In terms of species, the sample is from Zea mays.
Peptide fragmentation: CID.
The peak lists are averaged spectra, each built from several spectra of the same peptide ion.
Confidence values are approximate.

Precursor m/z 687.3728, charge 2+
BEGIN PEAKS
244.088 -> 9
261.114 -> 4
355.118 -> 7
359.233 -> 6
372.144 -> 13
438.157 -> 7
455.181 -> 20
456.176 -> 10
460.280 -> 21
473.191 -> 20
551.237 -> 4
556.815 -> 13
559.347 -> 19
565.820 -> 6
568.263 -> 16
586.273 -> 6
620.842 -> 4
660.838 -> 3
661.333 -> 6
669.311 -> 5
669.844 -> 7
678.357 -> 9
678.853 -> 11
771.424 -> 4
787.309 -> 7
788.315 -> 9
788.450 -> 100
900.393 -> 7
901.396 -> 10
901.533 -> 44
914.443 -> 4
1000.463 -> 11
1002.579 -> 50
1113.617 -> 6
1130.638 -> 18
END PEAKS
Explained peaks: 359.23 is y3 +IAR, 460.28 is y4 +T, 559.35 is y5 +V, 788.45 is y7 +TQ, 901.53 is y8 +I, 1002.58 is y9 +T, 1130.64 is y10 +Q, 565.82 is y10++, 244.09 is b2 +DQ, 372.14 is b3 +Q, 473.19 is b4 +T, 586.27 is b5 +I, 914.44 is b8 +TQV, 771.42 is y7-NH3, 1113.62 is y10-NH3, 556.82 is y10-H2O++, 620.84 is y11-H2O++, 355.12 is b3-NH3, 455.18 is b4-H2O, 568.26 is b5-H2O, 669.31 is b6-H2O, 678.36 is precursor-H2O++, 678.85 is precursor-NH3++
First choice: DQQTITQVTIAR, 99%
Formula: C57H100N18O21 | Calculated monoisotopic mass: 1372.7310 Da | Explained intensity: 83% | Bond coverage: 7 of 11 | Residues whose order the peaks leave open: D1-Q2, T6-Q7, I10-R12